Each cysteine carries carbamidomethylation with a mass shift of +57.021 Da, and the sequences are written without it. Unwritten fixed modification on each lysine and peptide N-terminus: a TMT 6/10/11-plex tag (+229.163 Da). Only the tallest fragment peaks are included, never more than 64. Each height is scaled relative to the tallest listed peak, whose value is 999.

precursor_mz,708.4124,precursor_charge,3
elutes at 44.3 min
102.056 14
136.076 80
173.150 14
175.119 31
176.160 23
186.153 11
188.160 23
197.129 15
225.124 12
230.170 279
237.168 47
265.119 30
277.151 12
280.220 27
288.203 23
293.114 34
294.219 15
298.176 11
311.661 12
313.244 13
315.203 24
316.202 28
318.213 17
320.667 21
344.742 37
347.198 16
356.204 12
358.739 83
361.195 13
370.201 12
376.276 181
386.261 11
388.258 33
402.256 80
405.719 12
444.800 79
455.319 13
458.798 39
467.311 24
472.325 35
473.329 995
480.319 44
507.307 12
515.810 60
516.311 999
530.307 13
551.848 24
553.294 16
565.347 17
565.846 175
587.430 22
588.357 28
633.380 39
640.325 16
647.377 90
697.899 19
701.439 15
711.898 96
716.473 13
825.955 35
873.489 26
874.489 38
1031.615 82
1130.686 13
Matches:
1) KESLDVYELDPK (0.99)
Modified residues: only the fixed ones; Molecular formula: C88[13C]12H162N17[15N]3O29; Calculated monoisotopic mass: 2122.2130 Da; Mass error: +1.1 ppm; Cleavages seen: 11 of 11; Order not fixed by the main ion series: none
Annotated peaks: 376.28 [y1], 473.33 [y2], 237.17 [y2^2], 588.36 [y3], 701.44 [y4], 587.43 [b1], 294.22 [b1^2], 716.47 [b2], 358.74 [b2^2], 402.26 [b3^2], 458.80 [b4^2], 1031.62 [b5], 516.31 [b5^2], 1130.69 [b6], 565.85 [b6^2], 647.38 [b7^2], 711.90 [b8^2], 825.96 [b10^2], 874.49 [b11^2], 455.32 [y2-H2O], 507.31 [b5-H2O^2], 265.12 [internal-YE-CO], 293.11 [internal-YE], 102.06 [immonium E], 136.08 [immonium Y], 230.17 [whole tag]

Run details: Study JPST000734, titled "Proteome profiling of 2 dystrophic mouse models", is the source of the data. The sample was sourced from Mus musculus. Experimental condition: strain: C57BL/6 background; material: tibialis anterior muscle; health: mixed: healthy and Duchenne muscular dystrophy models; time: 80 weeks of age; multiplexed genotypes: wild type, mdx, mdx52 (3 mice each); fraction: IEF fraction 41. The digesting enzyme was trypsin. Fragmentation was carried out by HCD, with Q Exactive as the instrument.